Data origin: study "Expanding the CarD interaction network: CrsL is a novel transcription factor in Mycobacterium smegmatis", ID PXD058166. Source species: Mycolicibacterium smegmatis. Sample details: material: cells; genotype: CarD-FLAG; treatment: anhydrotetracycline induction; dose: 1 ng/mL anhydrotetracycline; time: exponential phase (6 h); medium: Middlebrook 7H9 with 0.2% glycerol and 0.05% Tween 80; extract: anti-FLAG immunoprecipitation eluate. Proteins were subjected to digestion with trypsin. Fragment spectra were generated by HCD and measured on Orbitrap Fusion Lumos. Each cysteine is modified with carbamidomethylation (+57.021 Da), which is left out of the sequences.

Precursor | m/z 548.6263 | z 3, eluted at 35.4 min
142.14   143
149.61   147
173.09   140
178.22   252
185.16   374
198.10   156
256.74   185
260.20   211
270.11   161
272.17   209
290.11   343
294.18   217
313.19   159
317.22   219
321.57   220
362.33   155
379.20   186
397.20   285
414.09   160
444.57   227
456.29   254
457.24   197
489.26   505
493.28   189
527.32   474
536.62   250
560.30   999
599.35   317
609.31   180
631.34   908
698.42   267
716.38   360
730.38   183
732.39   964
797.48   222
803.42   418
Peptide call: QALTLADQATAAGDVAK [99%]
Modifications: none; Calculated monoisotopic mass: 1642.8526 Da; Mass error: +2.7 ppm; Intensity explained: 49%; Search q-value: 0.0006; Protein: 35 kDa protein (MSMEG_2695, A0QVU2); Location: 78-94; Species: Mycolicibacterium smegmatis; Order taken from the database: Q1-L3, T4-L5, A6-Q8, G13-D14, V15-K17
Ion assignments:
* 317.22 = y3
* 489.26 = y5
* 560.30 = y6
* 631.34 = y7
* 732.39 = y8
* 803.42 = y9
* 313.19 = b3
* 527.32 = b5
* 457.24 = y10-18(2+)
* 397.20 = b4-17
* 173.09 = int. AT